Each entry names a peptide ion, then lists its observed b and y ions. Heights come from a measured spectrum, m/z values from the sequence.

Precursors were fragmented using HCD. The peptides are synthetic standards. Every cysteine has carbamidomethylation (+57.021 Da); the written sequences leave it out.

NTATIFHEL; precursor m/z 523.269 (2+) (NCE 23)
[132.10,1300] y1
[216.10,7500] b2
[287.14,1500] b3
[388.18,1200] b4
[398.20,1400] y3
[466.25,1000] y8^2
[545.27,3401] y4
[658.36,2400] y5
[759.40,6602] y6
[830.44,10000] y7
[931.49,700] y8

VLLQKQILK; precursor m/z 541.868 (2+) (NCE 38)
[147.11,6499] y1
[213.16,10000] b2
[260.20,3201] y2
[326.24,800] b3
[373.28,1500] y3
[379.25,600] y6^2
[435.79,2000] y7^2
[454.30,600] b4
[492.33,2200] y8^2
[501.34,2800] y4
[582.40,500] b5
[629.43,6001] y5
[710.46,2500] b6
[757.49,4500] y6
[823.54,700] b7
[870.58,7500] y7
[983.66,1000] y8

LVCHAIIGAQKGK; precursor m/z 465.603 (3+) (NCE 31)
[147.11,700] y1
[204.13,1300] y2
[213.16,1801] b2
[255.63,300] b4^2
[266.17,300] y5^2
[291.15,700] b5^2
[294.68,1100] y6^2
[332.23,1700] y3
[347.69,400] b6^2
[351.22,1200] y7^2
[373.19,300] b3
[460.29,1000] y4
[510.25,700] b4
[511.81,2500] y10^2
[531.32,1200] y5
[581.29,5498] b5
[588.35,10000] y6
[591.82,7798] y11^2
[641.36,3799] y12^2
[694.37,5498] b6
[701.43,4299] y7
[807.45,200] b7
[814.51,1500] y8
[864.48,200] b8
[885.55,2200] y9
[935.51,200] b9
[1022.61,500] y10

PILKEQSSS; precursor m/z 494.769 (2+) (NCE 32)
[106.05,2200] y1
[193.08,2300] y2
[211.14,5601] b2
[280.11,400] y3
[324.23,1600] b3
[398.73,600] b7^2
[408.17,400] y4
[442.25,900] b8^2
[452.32,300] b4
[537.22,500] y5
[581.37,600] b5
[665.31,2900] y6
[709.42,1000] b6
[778.39,10000] y7
[796.46,1000] b7
[883.49,300] b8
[891.48,3401] y8

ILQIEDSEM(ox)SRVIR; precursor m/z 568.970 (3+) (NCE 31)
[175.12,800] y1
[227.18,2300] b2
[355.23,1700] b3
[389.22,200] y6^2
[453.74,300] y7^2
[497.26,2900] y8^2
[554.77,2900] y9^2
[619.30,5698] y10^2
[675.84,9502] y11^2
[739.87,10000] y12^2
[796.41,3401] y13^2